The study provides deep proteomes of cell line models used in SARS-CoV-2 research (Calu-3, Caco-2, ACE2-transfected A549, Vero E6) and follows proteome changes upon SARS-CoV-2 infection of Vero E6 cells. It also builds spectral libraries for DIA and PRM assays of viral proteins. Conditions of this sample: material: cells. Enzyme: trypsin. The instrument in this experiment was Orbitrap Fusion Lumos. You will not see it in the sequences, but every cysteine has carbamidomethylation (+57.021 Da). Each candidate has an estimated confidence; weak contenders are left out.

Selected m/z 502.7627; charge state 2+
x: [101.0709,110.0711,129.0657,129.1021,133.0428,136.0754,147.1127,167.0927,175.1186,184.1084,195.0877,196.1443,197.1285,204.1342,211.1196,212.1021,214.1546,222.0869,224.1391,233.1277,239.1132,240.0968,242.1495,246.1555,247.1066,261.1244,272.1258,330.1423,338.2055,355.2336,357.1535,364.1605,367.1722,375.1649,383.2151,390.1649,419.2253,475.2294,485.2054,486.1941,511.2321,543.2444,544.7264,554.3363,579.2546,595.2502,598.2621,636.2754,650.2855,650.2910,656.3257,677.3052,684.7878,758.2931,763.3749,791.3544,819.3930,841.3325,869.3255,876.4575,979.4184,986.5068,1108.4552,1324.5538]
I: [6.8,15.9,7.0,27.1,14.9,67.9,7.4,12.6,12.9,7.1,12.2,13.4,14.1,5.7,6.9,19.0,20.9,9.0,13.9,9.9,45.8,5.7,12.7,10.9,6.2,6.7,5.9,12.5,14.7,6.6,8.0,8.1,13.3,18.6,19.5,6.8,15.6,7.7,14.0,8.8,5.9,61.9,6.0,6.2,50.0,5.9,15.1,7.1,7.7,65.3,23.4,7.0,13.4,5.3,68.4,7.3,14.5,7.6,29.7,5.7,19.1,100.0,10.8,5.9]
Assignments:
mz,ion
147.1127,y1
419.2253,y4
579.2546,y5
650.2910,y6
763.3749,y7
876.4575,y8
242.1495,b2
355.2336,b3
129.1021,y1-18
224.1391,b2-18
338.2055,b3-17
101.0709,a1
214.1546,a2
133.0428,imm. C(cam)
Interpretation: QLLACGNTK (prob. 99%)
Formula: C41H73N13O14S; Mass error: -1.2 ppm; Share of listed intensity explained: 30%; Cleavages seen: 6 of 8; Residues whose order the peaks leave open: G6-T8
Likely interfering peptide: THSGEKPYECYICHAR [z=4] - y1 175.1186, b2 239.1132, y2 246.1555, y3 383.2151, y4 543.2444, y5 656.3257, y6 819.3930, y7 979.4184